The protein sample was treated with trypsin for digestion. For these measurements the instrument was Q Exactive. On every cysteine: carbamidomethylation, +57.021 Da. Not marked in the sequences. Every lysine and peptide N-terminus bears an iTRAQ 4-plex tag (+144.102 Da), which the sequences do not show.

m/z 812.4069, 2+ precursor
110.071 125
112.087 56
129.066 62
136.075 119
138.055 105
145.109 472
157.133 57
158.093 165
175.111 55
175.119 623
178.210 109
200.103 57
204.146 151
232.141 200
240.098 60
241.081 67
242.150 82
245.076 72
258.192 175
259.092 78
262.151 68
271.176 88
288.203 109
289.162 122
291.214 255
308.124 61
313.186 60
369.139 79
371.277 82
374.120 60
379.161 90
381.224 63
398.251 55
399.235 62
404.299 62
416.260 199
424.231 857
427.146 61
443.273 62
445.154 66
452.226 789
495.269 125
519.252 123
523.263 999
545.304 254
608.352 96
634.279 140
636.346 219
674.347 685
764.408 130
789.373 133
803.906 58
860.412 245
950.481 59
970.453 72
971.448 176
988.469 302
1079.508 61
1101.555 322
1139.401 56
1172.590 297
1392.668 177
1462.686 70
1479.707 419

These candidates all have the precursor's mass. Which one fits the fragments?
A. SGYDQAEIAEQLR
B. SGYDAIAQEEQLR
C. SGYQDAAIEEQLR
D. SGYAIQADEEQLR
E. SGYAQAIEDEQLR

Option D.

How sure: 0.99
Peak annotations: 175.12 y1+, 288.20 y2+, 416.26 y3+, 545.30 y4+, 674.35 y5+, 789.37 y6+, 860.41 y7+, 988.47 y8+, 1101.56 y9+, 1172.59 y10+, 1392.67 y12+, 232.14 b1+, 289.16 b2+, 452.23 b3+, 523.26 b4+, 636.35 b5+, 764.41 b6+, 1079.51 b9+, 158.09 y1-NH3+, 271.18 y2-NH3+, 398.25 y3-H2O+, 399.24 y3-NH3+, 970.45 y8-H2O+, 971.45 y8-NH3+, 204.15 a1+, 424.23 a3+, 495.27 a4+, 608.35 a5+, 200.10 int. QA, 241.08 int. EE-H2O, 242.15 int. IQ, 245.08 int. DE, 259.09 int. EE, 313.19 int. AIQ, 374.12 int. DEE, 445.15 int. ADEE, 112.09 R-NH3 immonium, 136.08 Y immonium, 145.11 cleaved tag